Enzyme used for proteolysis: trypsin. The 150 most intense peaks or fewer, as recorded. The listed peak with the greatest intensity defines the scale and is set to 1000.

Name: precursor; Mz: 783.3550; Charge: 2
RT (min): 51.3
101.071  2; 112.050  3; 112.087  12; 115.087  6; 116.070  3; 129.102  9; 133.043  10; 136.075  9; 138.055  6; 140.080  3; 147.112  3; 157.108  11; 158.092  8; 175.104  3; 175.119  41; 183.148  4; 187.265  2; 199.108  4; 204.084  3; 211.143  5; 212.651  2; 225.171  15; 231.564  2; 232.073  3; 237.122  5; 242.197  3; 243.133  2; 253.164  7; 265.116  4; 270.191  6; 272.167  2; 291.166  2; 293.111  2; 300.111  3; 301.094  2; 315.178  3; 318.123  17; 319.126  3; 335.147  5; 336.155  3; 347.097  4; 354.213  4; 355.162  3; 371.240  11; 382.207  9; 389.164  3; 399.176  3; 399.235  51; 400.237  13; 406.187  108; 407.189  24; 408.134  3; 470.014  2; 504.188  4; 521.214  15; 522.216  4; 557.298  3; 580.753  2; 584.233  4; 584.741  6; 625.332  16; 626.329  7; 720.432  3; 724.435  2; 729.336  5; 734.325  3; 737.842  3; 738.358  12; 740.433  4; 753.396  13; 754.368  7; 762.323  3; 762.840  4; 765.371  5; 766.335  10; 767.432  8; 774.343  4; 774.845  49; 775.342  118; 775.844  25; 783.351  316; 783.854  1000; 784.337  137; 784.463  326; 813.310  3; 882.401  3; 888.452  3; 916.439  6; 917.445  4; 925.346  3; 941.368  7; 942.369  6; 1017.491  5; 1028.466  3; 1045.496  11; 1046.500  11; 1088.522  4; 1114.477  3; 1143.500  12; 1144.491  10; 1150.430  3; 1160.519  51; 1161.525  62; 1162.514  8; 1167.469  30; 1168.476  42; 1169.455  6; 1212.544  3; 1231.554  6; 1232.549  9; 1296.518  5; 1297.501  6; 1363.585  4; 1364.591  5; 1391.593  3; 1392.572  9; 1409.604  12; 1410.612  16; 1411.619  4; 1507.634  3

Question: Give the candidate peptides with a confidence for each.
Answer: RLEPEQYEDAC[Carbamidomethyl]R [99%]

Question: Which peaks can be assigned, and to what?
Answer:
mz,ion
101.07,Q immonium
112.09,R-NH3 immonium
133.04,C(cam) immonium
136.08,Y immonium
157.11,y1-H2O+
158.09,y1-NH3+
175.12,y1+
232.07,int(AC[Carbamidomethyl])
242.20,a2+
243.13,int(LE)
253.16,b2-NH3+
265.12,int(YE-CO)
270.19,b2+
293.11,int(YE)
318.12,y2-NH3+
319.13,y2-NH3+ M+1
335.15,y2+
355.16,int(PEQ)
371.24,a3+
382.21,b3-NH3+
389.16,y3-NH3+
399.24,b3+
400.24,b3+ M+1
406.19,y3+
407.19,y3+ M+1
504.19,y4-NH3+
521.21,y4+
522.22,y4+ M+1
580.75,b9++
584.23,y9++
625.33,b5+
753.40,b6+
774.34,prec-H2O++
774.85,prec-NH3++
783.35,prec++
813.31,y6+
888.45,a7+
916.44,b7+
917.45,b7+ M+1
941.37,y7+
942.37,y7+ M+1
1028.47,b8-NH3+
1045.50,b8+
1046.50,b8+ M+1
1143.50,b9-NH3+
1150.43,y9-NH3+
1160.52,b9+
1161.53,b9+ M+1
1167.47,y9+
1168.48,y9+ M+1
1231.55,b10+
1232.55,b10+ M+1
1296.52,y10+
1363.59,a11+
1364.59,a11+ M+1
1391.59,b11+
1392.57,y11-NH3+
1409.60,y11+
1410.61,y11+ M+1
1411.62,y11+ M+2